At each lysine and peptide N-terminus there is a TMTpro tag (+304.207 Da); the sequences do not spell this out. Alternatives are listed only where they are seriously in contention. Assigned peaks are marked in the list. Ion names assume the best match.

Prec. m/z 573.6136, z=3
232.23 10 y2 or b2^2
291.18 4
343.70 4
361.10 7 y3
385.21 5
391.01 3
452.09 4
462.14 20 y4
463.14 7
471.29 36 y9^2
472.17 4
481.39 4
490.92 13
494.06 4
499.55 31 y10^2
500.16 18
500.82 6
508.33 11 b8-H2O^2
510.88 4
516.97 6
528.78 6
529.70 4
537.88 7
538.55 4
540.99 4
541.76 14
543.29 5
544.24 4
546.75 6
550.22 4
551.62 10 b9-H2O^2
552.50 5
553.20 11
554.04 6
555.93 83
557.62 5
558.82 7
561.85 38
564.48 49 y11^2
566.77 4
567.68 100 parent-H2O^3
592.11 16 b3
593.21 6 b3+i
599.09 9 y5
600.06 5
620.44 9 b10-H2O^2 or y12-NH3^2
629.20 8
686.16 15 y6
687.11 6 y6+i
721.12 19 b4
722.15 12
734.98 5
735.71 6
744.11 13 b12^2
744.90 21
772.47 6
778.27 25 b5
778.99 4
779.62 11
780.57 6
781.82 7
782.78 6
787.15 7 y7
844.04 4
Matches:
1) GTEEGPGTSHTEGR - 0.99
Modifications: only the fixed ones
Calculated mass: 1717.8192 Da
Intensity explained: 50%
Backbone bonds with an ion: 9 of 13
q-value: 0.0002
Protein's organism: Homo sapiens
Observed mass: 1717.819 Da
Order taken from the database: G1-E3, P6-G7, G13-R14

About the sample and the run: Derived from Homo sapiens. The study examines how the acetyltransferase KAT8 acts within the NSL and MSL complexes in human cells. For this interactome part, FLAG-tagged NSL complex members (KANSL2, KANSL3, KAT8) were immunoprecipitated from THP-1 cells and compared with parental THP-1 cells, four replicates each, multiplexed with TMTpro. The sample: strain: THP-1; material: cells, anti-FLAG immunoprecipitate; treatment: anti-FLAG pull-down; mixed bait: parental, FLAG-KANSL2, FLAG-KANSL3, FLAG-KAT8. Protease for the digest: trypsin. The fragmentation method was CID, and the measurements were made on Orbitrap Fusion Lumos. Fragment masses are of low resolution, good to about 0.5 m/z.